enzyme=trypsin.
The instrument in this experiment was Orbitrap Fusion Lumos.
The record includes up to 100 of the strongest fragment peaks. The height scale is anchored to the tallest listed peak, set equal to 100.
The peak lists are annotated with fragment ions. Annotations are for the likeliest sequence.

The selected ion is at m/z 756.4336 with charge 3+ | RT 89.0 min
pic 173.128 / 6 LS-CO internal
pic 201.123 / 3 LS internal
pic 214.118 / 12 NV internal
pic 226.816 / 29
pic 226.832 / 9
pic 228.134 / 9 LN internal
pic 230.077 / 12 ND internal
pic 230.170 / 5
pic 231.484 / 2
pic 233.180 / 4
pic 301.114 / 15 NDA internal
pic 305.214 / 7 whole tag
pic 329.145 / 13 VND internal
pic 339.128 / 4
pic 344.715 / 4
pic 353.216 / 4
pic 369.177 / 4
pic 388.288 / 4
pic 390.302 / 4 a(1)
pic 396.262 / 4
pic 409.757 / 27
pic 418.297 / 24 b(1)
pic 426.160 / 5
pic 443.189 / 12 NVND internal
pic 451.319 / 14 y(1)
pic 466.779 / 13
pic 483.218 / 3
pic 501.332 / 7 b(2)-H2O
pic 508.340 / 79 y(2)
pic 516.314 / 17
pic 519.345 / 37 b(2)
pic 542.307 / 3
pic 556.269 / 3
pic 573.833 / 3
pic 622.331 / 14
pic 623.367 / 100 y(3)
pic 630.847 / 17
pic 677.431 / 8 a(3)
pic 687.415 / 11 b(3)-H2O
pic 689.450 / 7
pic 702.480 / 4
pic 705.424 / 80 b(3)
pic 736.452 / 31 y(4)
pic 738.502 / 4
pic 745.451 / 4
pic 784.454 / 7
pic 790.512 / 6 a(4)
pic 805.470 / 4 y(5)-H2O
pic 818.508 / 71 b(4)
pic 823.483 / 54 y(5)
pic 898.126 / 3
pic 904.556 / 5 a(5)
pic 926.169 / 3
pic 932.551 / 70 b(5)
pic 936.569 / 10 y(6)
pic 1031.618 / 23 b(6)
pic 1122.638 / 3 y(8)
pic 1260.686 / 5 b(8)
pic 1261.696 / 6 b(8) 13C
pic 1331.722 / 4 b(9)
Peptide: (tmtpro)-LTWLNVNDALSIDGK(tmtpro)
ID confidence: 0.99
Precursor mass error: -1.3 ppm
Matched intensity: 78%
Bond coverage: 14 of 14
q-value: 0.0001
Precursor neutral mass: 2266.279 Da